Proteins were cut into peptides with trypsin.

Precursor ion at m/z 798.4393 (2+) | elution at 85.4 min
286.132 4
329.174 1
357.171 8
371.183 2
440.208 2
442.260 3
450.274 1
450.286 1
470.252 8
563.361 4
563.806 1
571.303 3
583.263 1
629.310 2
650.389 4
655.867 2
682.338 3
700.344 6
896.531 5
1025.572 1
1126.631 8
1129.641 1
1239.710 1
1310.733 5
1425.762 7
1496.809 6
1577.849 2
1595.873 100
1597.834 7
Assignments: 450.29 y3 +FKR; 563.36 y4 +L; 650.39 y5 +S; 896.53 y7 +VF; 1025.57 y8 +E; 1126.63 y9 +T; 563.81 y9++; 1239.71 y10 +I; 1310.73 y11 +A; 655.87 y11++; 1425.76 y12 +D; 1496.81 y13 +A; 286.13 b3 +VAD; 357.17 b4 +A; 470.25 b5 +I; 571.30 b6 +T; 700.34 b7 +E; 682.34 b7-H2O; 442.26 a5; 1595.87 prec
Ranking:
- VADAITEVFSLFKR | 0.99
Mods: none; Elemental formula: C74H118N18O21; Mass error: -4.9 ppm; Intensity explained: 90%; Neutral mass: 1594.864 Da